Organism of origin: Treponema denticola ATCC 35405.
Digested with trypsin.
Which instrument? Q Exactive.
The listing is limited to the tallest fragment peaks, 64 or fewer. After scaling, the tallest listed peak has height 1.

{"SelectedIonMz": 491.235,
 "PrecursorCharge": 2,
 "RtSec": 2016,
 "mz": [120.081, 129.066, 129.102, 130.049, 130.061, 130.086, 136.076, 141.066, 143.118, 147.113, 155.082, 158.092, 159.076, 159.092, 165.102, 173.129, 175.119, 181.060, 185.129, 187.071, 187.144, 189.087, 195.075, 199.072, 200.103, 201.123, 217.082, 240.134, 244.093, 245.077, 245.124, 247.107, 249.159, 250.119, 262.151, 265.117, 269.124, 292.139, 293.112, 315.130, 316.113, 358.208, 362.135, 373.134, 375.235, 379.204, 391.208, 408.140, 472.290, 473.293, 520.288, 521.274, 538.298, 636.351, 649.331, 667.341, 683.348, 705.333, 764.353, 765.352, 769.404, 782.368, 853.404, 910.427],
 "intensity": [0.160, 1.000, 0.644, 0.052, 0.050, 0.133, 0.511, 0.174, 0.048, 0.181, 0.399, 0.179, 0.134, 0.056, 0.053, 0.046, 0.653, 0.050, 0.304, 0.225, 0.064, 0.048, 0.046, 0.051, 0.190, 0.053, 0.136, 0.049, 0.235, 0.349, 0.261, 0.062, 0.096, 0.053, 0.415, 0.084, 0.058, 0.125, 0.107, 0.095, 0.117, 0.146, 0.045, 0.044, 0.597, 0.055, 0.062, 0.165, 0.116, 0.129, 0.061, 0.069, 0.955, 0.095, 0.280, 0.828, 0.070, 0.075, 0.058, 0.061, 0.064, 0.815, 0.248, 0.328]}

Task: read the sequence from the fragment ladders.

The precursor ion at m/z 491.235 carries charge 2+, so its neutral mass is 980.455 Da.

y series from the C-terminal end, starting value H2O + H+ (19.018):
y1 175.119: +156.101 = R
y2 262.151: +87.032 = S
y3 375.235: +113.084 = L/I
y4 538.298: +163.063 = Y
y5 667.341: +129.043 = E
y6 782.368: +115.027 = D
y7 853.404: +71.036 = A
y8 910.427: +57.023 = G
End of the y ladder to MH+: 71.04 = A

b series, N-terminal end first, starting from the mass of a proton (1.007):
b(n) 129.066: +128.059 = a gap that may be Q, or A + G (this step gives no order)
b(n) 200.103: +71.037 = A
b(n) 315.130: +115.027 = D

The matching sequence is AGADEYLSR, which has a calculated mass of 980.456 Da. Caveat: nothing in these steps tells L from I.

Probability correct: 99%
Annotation: 129.066 = b2; 136.076 = immonium Y; 158.092 = y1-NH3; 159.076 = internal AD-CO; 173.129 = internal LS-CO; 175.119 = y1; 187.071 = internal AD; 200.103 = b3; 201.123 = internal LS; 217.082 = internal DE-CO; 244.093 = internal GAD; 245.077 = internal DE; 245.124 = y2-NH3; 262.151 = y2; 265.117 = internal EY-CO; 293.112 = internal EY; 315.130 = b4; 316.113 = internal ADE; 358.208 = y3-NH3; 373.134 = internal GADE; 375.235 = y3; 408.140 = internal DEY; 520.288 = y4-H2O; 521.274 = y4-NH3; 538.298 = y4; 649.331 = y5-H2O; 667.341 = y5; 764.353 = y6-H2O; 782.368 = y6; 853.404 = y7; 910.427 = y8